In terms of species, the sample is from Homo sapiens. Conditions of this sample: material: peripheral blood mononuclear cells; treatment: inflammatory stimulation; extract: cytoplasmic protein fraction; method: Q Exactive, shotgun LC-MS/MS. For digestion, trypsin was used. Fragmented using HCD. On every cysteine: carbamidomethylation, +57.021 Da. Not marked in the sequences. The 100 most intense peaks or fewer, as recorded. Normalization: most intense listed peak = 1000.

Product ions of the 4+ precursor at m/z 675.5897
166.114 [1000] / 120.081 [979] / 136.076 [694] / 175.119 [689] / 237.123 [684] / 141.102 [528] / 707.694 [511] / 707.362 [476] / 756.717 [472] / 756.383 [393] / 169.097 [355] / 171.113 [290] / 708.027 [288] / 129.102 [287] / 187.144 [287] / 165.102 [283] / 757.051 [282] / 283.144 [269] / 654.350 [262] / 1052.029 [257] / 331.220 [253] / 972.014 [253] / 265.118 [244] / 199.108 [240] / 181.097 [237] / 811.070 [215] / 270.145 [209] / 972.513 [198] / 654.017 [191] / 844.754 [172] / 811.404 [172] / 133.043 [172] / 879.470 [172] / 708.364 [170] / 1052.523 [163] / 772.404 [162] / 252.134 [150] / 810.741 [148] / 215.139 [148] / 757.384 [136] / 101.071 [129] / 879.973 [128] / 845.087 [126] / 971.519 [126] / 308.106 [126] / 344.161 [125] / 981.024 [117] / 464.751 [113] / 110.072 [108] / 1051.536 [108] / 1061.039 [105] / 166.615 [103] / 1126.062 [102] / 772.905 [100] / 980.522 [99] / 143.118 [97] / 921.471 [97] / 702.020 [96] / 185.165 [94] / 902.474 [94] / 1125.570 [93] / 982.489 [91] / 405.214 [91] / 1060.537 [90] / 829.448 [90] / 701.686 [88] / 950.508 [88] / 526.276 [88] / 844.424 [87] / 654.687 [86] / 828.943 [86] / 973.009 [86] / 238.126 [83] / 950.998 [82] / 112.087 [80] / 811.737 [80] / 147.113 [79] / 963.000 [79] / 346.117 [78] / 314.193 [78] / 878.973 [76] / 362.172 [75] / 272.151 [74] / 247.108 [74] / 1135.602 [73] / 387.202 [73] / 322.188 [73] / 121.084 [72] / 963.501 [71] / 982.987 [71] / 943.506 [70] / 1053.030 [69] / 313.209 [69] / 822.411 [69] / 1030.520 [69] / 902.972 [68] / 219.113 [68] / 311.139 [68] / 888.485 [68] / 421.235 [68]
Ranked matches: {"APTYFCGQTLTFRVETVGQPDRR": "90%"}
Mods: only the fixed ones
Cleavages seen: 9 of 22
From protein: Cytokine receptor-like factor 3 (CRLF3, Q8IUI8)
Observed mass: 2698.330 Da
Stretches of unproven order: A1-P2, G7-E15, T16-Q19, P20-D21
Fragment annotation: 166.114 -> y2(2+), 120.081 -> immonium F, 136.076 -> immonium Y, 175.119 -> y1, 237.123 -> int(TY-CO), 141.102 -> a2, 707.694 -> y18(3+) isotope, 707.362 -> y18(3+), 756.717 -> y19(3+) isotope, 756.383 -> y19(3+), 169.097 -> b2, 171.113 -> int(PT-CO), 708.027 -> y18(3+) 2nd isotope, 187.144 -> int(TL-CO), 757.051 -> y19(3+) 2nd isotope, 283.144 -> int(YF-CO), 654.350 -> y17(3+) isotope, 1052.029 -> y18-NH3(2+), 331.220 -> y2, 972.014 -> y17-NH3(2+), 265.118 -> int(TY), 199.108 -> int(PT), 181.097 -> int(PT-H2O), 811.070 -> y20(3+) isotope, 270.145 -> b3, 972.513 -> y17-NH3(2+) isotope, 654.017 -> y17(3+), 844.754 -> y21(3+) isotope, 811.404 -> y20(3+) 2nd isotope, 133.043 -> immonium C(cam), 879.470 -> y15-NH3(2+), 708.364 -> y18(3+) 3rd isotope, 1052.523 -> y18-NH3(2+) isotope, 772.404 -> y13-NH3(2+), 252.134 -> b3-H2O, 810.741 -> y20(3+), 215.139 -> int(TL), 757.384 -> y19(3+) 3rd isotope, 101.071 -> immonium Q, 879.973 -> y15-NH3(2+) isotope, 845.087 -> y21(3+) 2nd isotope, 971.519 -> y17-H2O(2+), 308.106 -> int(FC), 344.161 -> int(PTY-H2O), 981.024 -> y17(2+) isotope, 464.751 -> y8(2+), 1051.536 -> y18-H2O(2+), 1061.039 -> y18(2+) isotope, 166.615 -> y2(2+) isotope, 772.905 -> y13-NH3(2+) isotope, 980.522 -> y17(2+), 1060.537 -> y18(2+), 829.448 -> y14-NH3(2+) isotope, 526.276 -> y4-NH3, 844.424 -> y21(3+), 654.687 -> y17(3+) 2nd isotope, 828.943 -> y14-NH3(2+), 973.009 -> y17-NH3(2+) 2nd isotope, 238.126 -> int(TY-CO) isotope, 112.087 -> immonium R-NH3, 811.737 -> y20(3+) 3rd isotope, 346.117 -> int(CGQ), 314.193 -> y2-NH3, 878.973 -> y15-H2O(2+), 362.172 -> int(PTY), 272.151 -> y4(2+), 247.108 -> int(TY-H2O), 121.084 -> immonium F isotope, 943.506 -> y16-NH3(2+), 1053.030 -> y18-NH3(2+) 2nd isotope, 313.209 -> y2-H2O, 311.139 -> int(YF)